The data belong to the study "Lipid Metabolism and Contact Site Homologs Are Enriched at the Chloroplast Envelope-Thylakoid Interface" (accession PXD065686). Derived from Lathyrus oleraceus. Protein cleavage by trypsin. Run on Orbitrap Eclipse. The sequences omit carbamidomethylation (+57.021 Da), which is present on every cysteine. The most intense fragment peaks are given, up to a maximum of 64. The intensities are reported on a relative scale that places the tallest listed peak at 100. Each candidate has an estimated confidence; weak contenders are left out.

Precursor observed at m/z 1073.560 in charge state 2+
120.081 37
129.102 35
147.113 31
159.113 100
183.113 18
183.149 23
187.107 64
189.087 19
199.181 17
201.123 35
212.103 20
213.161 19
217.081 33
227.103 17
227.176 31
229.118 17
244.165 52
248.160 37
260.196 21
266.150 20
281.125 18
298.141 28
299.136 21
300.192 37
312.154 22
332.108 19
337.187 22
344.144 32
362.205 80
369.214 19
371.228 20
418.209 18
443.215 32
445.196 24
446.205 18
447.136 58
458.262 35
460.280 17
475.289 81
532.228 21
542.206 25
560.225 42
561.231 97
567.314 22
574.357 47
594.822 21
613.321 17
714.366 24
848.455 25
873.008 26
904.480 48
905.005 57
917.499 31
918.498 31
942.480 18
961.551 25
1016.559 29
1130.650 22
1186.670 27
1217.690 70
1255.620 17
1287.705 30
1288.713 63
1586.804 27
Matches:
1. SVISEDDITGLVDDIVINTK (0.99)
Mods: none; Chemical formula: C92H156N22O36; Theoretical neutral mass: 2145.1053 Da; Share of listed intensity explained: 43%; Bonds covered: 11 of 19; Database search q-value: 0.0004; Neutral mass: 2145.105 Da; Stretches of unproven order: S1-V2, S4-I8, G10-L11, D13-I15
Fragment ions:
120.081 37 n/a
129.102 35 y1-H2O
147.113 31 y1
159.113 100 a2
183.113 18 n/a
183.149 23 n/a
187.107 64 b2
189.087 19 n/a
199.181 17 n/a
201.123 35 n/a
212.103 20 n/a
213.161 19 n/a
217.081 33 n/a
227.103 17 n/a
227.176 31 n/a
229.118 17 n/a
244.165 52 n/a
248.160 37 y2
260.196 21 n/a
266.150 20 n/a
281.125 18 n/a
298.141 28 n/a
299.136 21 n/a
300.192 37 b3
312.154 22 n/a
332.108 19 int. SED
337.187 22 n/a
344.144 32 int. DDI
362.205 80 y3
369.214 19 b4-H2O
371.228 20 int. TGLV
418.209 18 n/a
443.215 32 int. LVDD
445.196 24 int. ISED
446.205 18 n/a
447.136 58 int. SEDD
458.262 35 y4-NH3
460.280 17 n/a
475.289 81 y4
532.228 21 n/a
542.206 25 n/a
560.225 42 n/a
561.231 97 n/a
567.314 22 n/a
574.357 47 y5
594.822 21 n/a
613.321 17 n/a
714.366 24 n/a
848.455 25 n/a
873.008 26 n/a
904.480 48 n/a
905.005 57 n/a
917.499 31 y8
918.498 31 y8 13C
942.480 18 n/a
961.551 25 n/a
1016.559 29 y9
1130.650 22 n/a
1186.670 27 y11
1217.690 70 n/a
1255.620 17 n/a
1287.705 30 y12
1288.713 63 n/a
1586.804 27 n/a